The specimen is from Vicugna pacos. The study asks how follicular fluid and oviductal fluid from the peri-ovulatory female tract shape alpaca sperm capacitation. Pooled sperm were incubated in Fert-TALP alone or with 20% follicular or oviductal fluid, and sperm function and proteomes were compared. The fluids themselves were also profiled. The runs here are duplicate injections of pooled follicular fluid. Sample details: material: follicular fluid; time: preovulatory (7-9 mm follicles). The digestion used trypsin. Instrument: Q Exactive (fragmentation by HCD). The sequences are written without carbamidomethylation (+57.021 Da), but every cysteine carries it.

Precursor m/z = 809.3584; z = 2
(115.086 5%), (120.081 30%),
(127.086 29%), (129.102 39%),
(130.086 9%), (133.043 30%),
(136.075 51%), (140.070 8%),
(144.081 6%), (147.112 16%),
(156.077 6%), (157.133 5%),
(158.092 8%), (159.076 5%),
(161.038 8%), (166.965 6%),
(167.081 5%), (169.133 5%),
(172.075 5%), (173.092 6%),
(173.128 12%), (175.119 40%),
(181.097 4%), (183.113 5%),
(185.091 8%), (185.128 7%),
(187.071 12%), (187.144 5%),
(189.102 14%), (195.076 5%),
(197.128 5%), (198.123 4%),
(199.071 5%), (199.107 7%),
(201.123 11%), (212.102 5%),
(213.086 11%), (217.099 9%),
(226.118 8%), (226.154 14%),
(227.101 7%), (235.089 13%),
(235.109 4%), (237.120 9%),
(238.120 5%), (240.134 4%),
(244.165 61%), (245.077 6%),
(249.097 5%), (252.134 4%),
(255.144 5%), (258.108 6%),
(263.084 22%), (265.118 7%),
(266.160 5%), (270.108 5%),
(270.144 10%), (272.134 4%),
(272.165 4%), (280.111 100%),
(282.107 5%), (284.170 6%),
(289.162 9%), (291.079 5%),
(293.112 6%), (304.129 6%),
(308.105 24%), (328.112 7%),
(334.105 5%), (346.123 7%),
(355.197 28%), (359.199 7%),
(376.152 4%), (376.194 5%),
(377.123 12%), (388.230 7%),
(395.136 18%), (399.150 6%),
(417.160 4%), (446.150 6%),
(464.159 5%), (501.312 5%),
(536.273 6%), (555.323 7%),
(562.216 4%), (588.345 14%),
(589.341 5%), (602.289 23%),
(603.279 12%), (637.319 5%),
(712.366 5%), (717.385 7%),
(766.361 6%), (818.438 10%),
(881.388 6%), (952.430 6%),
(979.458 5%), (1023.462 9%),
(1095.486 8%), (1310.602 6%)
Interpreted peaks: a2 = 280.111 | y2 = 244.165 | Y immonium = 136.075 | y1-H2O = 129.102 | F immonium = 120.081 | a1 = 133.043 | y3-H2O = 355.197 | b2 = 308.105 | b3 = 395.136 | y1 = 147.112 | y2-H2O = 226.154 | internal-SL-CO = 173.128 | internal-AD = 187.071 | b3-H2O = 377.123 | internal-SL = 201.123 | y1-NH3 = 130.086 | y9 = 1023.462 | internal-FS-H2O = 217.099 | internal-EP = 227.101 | internal-DET-H2O = 328.112 | internal-LA = 185.128 | internal-DET = 346.123 | internal-TY = 265.118 | internal-EP-CO = 199.107 | internal-DE = 245.077 | y8 = 952.430 | y12 = 1310.602 | y6 = 766.361 | y7 = 881.388 | y4 = 536.273 | internal-YE = 293.112 | internal-AAD = 258.108 | internal-AD-CO = 159.076 | b4-H2O = 464.159 | y5 = 637.319 | internal-SL-H2O = 183.113 | internal-LA-CO = 157.133 | internal-ADET = 417.160 | internal-FS = 235.109
Candidate: CFSSLAADETYEPK
Chance of being right: 99%
Other candidates: none close
Modified residues: only the fixed ones
Molecular formula: C70H104N16O26S
Theoretical neutral mass: 1616.7028 Da
Matched intensity: 56%
Protein: Albumin (ALB, A0A6I9IHM8)
Location: 510-523
Taxon: Vicugna pacos
Measured neutral mass: 1616.702 Da
Termini: one end was not made by the enzyme
Order not fixed by the main ion series: C1-F2, S4-L5, Y11-E12